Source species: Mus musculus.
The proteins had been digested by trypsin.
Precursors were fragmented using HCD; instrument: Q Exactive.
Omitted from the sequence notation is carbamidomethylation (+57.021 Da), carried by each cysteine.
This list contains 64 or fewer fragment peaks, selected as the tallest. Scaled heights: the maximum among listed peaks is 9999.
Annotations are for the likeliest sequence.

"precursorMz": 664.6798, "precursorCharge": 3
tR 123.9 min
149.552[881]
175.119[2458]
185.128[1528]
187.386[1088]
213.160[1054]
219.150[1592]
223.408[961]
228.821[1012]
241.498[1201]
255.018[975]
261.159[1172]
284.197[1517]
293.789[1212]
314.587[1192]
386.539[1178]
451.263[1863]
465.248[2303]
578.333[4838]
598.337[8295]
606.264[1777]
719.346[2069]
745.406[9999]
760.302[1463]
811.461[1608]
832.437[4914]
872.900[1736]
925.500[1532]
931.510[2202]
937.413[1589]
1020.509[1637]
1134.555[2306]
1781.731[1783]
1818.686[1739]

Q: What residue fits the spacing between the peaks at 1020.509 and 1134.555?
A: It works out to 114.046, which fits asparagine (N) (residue mass 114.043).

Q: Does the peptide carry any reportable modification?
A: The answer is no.

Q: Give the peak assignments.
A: 175.119 y1, 261.159 int(LF), 451.263 y3, 465.248 b4, 578.333 b5, 598.337 y4, 745.406 y5, 1020.509 b9, 1134.555 b10

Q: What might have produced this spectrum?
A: VDIHIPEDTNLFFLYR (very strong, 99%)

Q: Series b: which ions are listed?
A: b4, b5, b9 and b10.

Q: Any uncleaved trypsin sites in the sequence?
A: There are none.

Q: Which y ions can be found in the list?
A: y1, y3, y4 and y5.

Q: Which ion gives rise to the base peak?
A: The ion observed at m/z 745.406 is y5. It represents the last 5 residues (FFLYR), charge 1+.